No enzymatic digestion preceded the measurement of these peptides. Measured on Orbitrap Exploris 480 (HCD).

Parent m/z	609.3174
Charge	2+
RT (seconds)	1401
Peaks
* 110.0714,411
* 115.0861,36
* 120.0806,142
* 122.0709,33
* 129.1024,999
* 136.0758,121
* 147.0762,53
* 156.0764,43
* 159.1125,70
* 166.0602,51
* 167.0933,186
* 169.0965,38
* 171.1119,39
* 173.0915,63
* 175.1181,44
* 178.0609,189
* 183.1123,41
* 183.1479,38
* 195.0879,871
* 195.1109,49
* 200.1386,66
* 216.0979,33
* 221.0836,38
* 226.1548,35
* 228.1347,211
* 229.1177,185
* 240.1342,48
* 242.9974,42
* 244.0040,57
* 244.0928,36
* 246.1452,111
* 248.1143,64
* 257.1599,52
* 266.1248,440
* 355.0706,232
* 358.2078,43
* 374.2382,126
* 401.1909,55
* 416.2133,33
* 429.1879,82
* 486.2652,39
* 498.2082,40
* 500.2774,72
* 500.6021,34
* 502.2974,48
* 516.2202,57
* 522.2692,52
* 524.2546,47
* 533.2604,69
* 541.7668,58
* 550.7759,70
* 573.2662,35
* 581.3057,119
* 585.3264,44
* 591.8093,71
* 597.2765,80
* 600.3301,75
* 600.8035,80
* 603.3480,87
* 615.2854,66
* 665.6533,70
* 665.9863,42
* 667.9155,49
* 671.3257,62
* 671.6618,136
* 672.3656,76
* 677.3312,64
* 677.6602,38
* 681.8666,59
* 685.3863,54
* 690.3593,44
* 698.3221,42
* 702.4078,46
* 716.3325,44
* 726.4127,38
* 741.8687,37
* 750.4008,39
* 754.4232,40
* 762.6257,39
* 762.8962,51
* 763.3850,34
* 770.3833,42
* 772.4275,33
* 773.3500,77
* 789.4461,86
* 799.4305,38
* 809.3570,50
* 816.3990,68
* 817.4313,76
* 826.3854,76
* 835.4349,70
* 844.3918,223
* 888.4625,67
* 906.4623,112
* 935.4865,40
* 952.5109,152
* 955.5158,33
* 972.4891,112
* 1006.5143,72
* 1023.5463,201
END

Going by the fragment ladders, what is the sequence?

For precursor m/z 609.3174 and charge 2+: neutral mass 1216.620 Da.

y ladder from the C-terminus, baseline water + proton = 19.018:
y2 246.1452: +227.1274 = a gap that could be A + R, or L/I + N, or Q + V
y3 374.2382: +128.0930 = K
y 502.2974: +128.0592 = a gap that could be Q, or A + G
y 603.3480: +101.0506 = T
y 702.4078: +99.0598 = V
y 789.4461: +87.0383 = S
y 952.5109: +163.0648 = Y
y 1023.5463: +71.0354 = A
Final y -> MH+: 194.08 = a gap that could be G + H

b series | from N-terminus | start H+ (1.007):
b2 195.0879: +194.0806 = a gap that could be G + H
b3 266.1248: +71.0369 = A
b4 429.1879: +163.0631 = Y
b5 516.2202: +87.0323 = S
b6 615.2854: +99.0652 = V
b7 716.3325: +101.0471 = T
b8 773.3500: +57.0175 = G
b9 844.3918: +71.0418 = A
b10 972.4891: +128.0973 = K
End of the b ladder to MH+ - H2O: 227.13 = a gap that could be A + R, or L/I + N, or Q + V

From these steps alone: [gap 194.0806]AYSVTGAK[gap 227.1274].

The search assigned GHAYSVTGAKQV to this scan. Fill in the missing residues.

Gap 194.0806 -> GH (194.080)
Gap 227.1274 -> QV (227.127)
Peptide mass: 1216.620 Da (calculated).

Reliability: very strong
Peak identities:
Imm-H: 110.0714
Imm-Y: 136.0758
a2: 167.0933
b2: 195.0879
int AK: 200.1386
y2-H2O: 228.1347
y2-NH3: 229.1177
y2: 246.1452
b3-H2O: 248.1143
int KQ: 257.1599
b3: 266.1248
int TGAK: 358.2078
y3: 374.2382
a4: 401.1909
b4: 429.1879
b5-H2O: 498.2082
y5: 502.2974
b5: 516.2202
b11-H2O²⁺: 541.7668
b11²⁺: 550.7759
y6-H2O: 585.3264
b6-H2O: 597.2765
p-NH3²⁺: 600.8035
y6: 603.3480
b6: 615.2854
y7-NH3: 685.3863
b7-H2O: 698.3221
y7: 702.4078
b7: 716.3325
y8-NH3: 772.4275
b8: 773.3500
y8: 789.4461
a9: 816.3990
b9-H2O: 826.3854
b9: 844.3918
y9-NH3: 935.4865
y9: 952.5109
b10: 972.4891
y10-NH3: 1006.5143
y10: 1023.5463